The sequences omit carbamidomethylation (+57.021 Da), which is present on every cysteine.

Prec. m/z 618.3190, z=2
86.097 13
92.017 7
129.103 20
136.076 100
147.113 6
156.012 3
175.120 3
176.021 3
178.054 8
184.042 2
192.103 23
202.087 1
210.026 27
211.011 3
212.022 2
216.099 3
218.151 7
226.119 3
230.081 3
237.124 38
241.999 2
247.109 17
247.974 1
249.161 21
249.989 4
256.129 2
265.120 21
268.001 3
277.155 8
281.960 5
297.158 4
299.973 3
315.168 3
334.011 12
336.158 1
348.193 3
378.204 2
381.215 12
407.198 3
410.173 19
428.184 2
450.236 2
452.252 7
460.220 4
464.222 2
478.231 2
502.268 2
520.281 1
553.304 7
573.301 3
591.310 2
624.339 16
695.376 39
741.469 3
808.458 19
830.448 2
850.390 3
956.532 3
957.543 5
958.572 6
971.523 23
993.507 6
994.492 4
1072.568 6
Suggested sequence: YTYLAATAYAK (confidence 0.99)
Modifications: none
Error: +0.0 ppm
Share of listed intensity explained: 67%
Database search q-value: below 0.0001
Order taken from the database: none
Matched peaks: 136.076 Imm-Y | 695.376 y7+ | 237.124 a2+ | 971.523 y9+ | 265.120 b2+ | 129.103 y1-H2O+ | 410.173 b3-H2O+ | 808.458 y8+ | 247.109 b2-H2O+ | 624.339 y6+ | 86.097 Imm-L/I | 381.215 y3+ | 277.155 y5++ | 218.151 y2+ | 553.304 y5+ | 452.252 y4+ | 147.113 y1+ | 1072.568 y10+ | 315.168 int(AATA) | 407.198 int(ATAY) | 348.193 y7++ | 428.184 b3+ | 378.204 int(TYL) | 336.158 int(TAY)

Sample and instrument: The enzyme used for digestion was trypsin. Instrument of acquisition: Q Exactive.